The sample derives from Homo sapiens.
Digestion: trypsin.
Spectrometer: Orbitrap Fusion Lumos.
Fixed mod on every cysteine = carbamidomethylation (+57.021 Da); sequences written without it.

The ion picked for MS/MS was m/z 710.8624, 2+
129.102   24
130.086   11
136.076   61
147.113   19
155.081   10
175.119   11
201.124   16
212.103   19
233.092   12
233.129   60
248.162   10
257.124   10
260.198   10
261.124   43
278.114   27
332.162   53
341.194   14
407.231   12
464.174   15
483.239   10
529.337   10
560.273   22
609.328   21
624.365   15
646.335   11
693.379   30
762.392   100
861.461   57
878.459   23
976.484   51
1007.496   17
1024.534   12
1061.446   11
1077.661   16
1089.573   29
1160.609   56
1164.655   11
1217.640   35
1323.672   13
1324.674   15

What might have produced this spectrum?
PYALDVPNTAFGR
P(correct): 0.99

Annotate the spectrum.
175.119 y1 | 762.392 y7 | 861.461 y8 | 976.484 y9 | 1089.573 y10 | 1160.609 y11 | 1323.672 y12 | 261.124 b2 | 332.162 b3 | 560.273 b5 | 233.129 a2 | 212.103 internal-PN | 136.076 immonium Y | 1324.674 y12 isotope

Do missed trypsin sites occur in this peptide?
Zero missed sites.

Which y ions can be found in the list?
y1, y7, y8, y9, y10, y11 and y12.

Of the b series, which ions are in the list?
b2, b3 and b5.

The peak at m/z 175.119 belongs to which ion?
The m/z 175.119 peak is y1, meaning the last residue (R), charge 1+.